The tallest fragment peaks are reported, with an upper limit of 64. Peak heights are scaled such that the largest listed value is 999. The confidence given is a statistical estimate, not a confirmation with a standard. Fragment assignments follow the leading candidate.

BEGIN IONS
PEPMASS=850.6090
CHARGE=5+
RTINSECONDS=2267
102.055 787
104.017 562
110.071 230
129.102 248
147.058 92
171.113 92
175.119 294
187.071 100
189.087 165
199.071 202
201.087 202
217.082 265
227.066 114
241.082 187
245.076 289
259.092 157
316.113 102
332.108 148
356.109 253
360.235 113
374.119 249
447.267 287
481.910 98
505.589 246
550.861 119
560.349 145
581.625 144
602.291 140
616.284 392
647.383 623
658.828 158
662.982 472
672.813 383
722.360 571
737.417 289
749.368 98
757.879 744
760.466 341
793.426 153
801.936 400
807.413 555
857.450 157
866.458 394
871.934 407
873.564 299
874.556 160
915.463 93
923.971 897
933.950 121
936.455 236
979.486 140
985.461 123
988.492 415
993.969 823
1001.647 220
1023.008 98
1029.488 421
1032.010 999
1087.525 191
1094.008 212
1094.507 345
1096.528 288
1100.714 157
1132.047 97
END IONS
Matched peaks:
y18++ 1032.010
y16++ 923.971
b19++ 993.969
immonium E 102.055
b15++ 757.879
y6+ 647.383
b14++ 722.360
b16++ 807.413
b19+++ 662.982
b20++ 1029.488
y17++ 988.492
b17++ 871.934
y14++ 801.936
y15++ 866.458
b12++ 616.284
b11+ 1094.507
y7+ 760.466
y1+ 175.119
y13++ 737.417
ED internal 245.076
y19++ 1096.528
y4+ 447.267
ES internal 217.082
EED-H2O internal 356.109
EED internal 374.119
b15+++ 505.589
b18++ 936.455
immonium H 110.071
y9+ 1001.647
b21++ 1094.008
AE internal 201.087
ES-H2O internal 199.071
y19-H2O++ 1087.525
EE-H2O internal 241.082
ES-CO internal 189.087
y10+ 1100.714
EE internal 259.092
y15-H2O++ 857.450
y14-NH3++ 793.426
SED internal 332.108
y5+ 560.349
b17+++ 581.625
y17-H2O++ 979.486
b19-NH3++ 985.461
y10++ 550.861
ED-H2O internal 227.066
y3+ 360.235
EDA internal 316.113
DA internal 187.071
b14+++ 481.910
b15-NH3++ 749.368
y18-H2O++ 1023.008
y20++ 1132.047
y16-NH3++ 915.463
VA internal 171.113
a1+ 147.058
Peptide: C(+71.04)GSGPVHISGQHLVAVEEDAESEDEEEEDVKLLSISGKR
Confidence in the match: 65%
Next best: something else, 35%
Precursor neutral mass: 4248.009 Da

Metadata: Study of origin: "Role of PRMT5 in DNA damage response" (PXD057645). Sample from Homo sapiens. Enzyme: trypsin. Setup: Orbitrap Exploris 240, HCD.